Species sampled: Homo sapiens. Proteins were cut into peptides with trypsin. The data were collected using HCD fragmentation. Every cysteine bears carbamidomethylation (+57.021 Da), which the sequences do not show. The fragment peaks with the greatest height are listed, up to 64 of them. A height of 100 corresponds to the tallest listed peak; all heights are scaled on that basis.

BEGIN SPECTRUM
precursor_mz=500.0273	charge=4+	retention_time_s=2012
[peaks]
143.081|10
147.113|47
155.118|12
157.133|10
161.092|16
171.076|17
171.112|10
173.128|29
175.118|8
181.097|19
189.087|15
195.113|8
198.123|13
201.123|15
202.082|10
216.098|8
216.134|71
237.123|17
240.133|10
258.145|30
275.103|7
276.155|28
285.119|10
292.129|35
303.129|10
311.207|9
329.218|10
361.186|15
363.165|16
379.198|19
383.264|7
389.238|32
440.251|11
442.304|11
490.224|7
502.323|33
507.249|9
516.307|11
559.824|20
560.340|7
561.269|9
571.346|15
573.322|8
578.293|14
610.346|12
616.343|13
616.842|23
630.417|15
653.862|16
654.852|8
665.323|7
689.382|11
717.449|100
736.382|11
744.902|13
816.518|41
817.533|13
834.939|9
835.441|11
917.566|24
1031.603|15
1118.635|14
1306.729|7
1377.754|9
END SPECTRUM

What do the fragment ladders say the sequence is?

The uncharged mass of the precursor at m/z 500.0273 (4+) is 1996.080 Da.

y ladder, read from the C-terminal end, beginning with water plus a proton (19.018):
y1 147.113: +128.095 = K
y2 276.155: +129.042 = E
y3 389.238: +113.083 = L/I
y4 502.323: +113.085 = L/I
y5 630.417: +128.094 = K
y6 717.449: +87.032 = S
y7 816.518: +99.069 = V
y8 917.566: +101.048 = T
y9 1031.603: +114.037 = N
y10 1118.635: +87.032 = S
y12 1306.729: +188.094 = tentatively S + T, order unknown
y13 1377.754: +71.025 = A
Step from the last y ion to MH+: 619.33 = unidentified residues

b series (read from the N-terminus; start 1.007, a proton):
b2 201.123: +200.116 = tentatively L/I + S, or T + V, order unknown
b3 329.218: +128.095 = K

Given the precursor mass, the b ion at 329.218 and the y ion at 1377.754 break bonds that are 291.12 apart: tentatively Q + Y, order unknown

What the steps support is <gap 200.116>K<gap 291.12>A<gap 188.094>SNTVSKLLEK; they leave the rest open. Any L could be I.

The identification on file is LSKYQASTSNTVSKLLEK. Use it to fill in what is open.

200.116: LS, 200.116 by calculation
291.12: YQ, 291.122 by calculation
188.094: ST, 188.080 by calculation
The peptide's calculated mass is 1996.084 Da.

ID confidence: 99%
Peak labels: 147.113 y1 | 276.155 y2 | 389.238 y3 | 502.323 y4 | 630.417 y5 | 717.449 y6 | 816.518 y7 | 917.566 y8 | 1031.603 y9 | 516.307 y9++ | 1118.635 y10 | 559.824 y10++ | 610.346 y11++ | 1306.729 y12 | 653.862 y12++ | 1377.754 y13 | 689.382 y13++ | 834.939 y15++ | 201.123 b2 | 329.218 b3 | 258.145 y2-H2O | 744.902 y14-NH3++ | 311.207 b3-H2O | 173.128 a2 | 161.092 ST-CO internal | 171.076 ST-H2O internal | 189.087 ST internal | 198.123 SK-H2O internal | 202.082 SN internal | 216.098 NT internal | 216.134 SK internal | 285.119 TSN-H2O internal | 292.129 YQ internal | 303.129 TSN internal | 361.186 SKY-H2O internal | 363.165 YQA internal | 379.198 SKY internal | 442.304 SKLL internal | 835.441 y15++ M+1